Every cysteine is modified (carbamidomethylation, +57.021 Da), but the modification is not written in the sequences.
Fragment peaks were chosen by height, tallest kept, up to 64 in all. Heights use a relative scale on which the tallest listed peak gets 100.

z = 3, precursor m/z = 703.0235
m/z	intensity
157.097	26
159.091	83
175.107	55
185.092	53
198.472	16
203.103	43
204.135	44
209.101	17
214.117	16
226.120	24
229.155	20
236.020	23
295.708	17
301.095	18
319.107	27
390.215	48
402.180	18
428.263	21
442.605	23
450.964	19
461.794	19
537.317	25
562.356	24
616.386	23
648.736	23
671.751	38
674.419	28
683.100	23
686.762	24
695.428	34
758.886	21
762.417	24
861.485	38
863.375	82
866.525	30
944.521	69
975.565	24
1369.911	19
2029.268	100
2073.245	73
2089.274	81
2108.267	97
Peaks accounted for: 159.091 -> W immonium, 175.107 -> a2+, 185.092 -> b2-H2O+, 203.103 -> b2+, 204.135 -> y2+, 390.215 -> y3+, 616.386 -> y5+, 758.886 -> y12++, 866.525 -> y7+
Putative peptide: TTTTSVQDEFMHLLLWGK
Reliability: 0.90
Close rivals: nothing close
Modified residues: none
Theoretical neutral mass: 2106.0456 Da
Error: +1.5 ppm
Intensity explained: 26%
Protein match: Anaphase-promoting complex subunit 4 (Anapc4, A0ABK0LM14)
Location: 309-326
Taxon: Rattus norvegicus
Observed mass: 2106.049 Da
Order not fixed by the main ion series: T3-V6, Q7-M11, H12-L13, G17-K18

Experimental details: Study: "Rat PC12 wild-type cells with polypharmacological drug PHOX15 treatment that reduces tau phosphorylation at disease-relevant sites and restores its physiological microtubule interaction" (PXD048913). Source organism: Rattus norvegicus. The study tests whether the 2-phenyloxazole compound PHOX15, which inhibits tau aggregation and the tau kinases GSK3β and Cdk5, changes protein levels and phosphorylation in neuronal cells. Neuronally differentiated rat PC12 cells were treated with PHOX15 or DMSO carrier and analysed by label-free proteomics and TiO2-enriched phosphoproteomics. Digest: trypsin. Acquired on Q Exactive.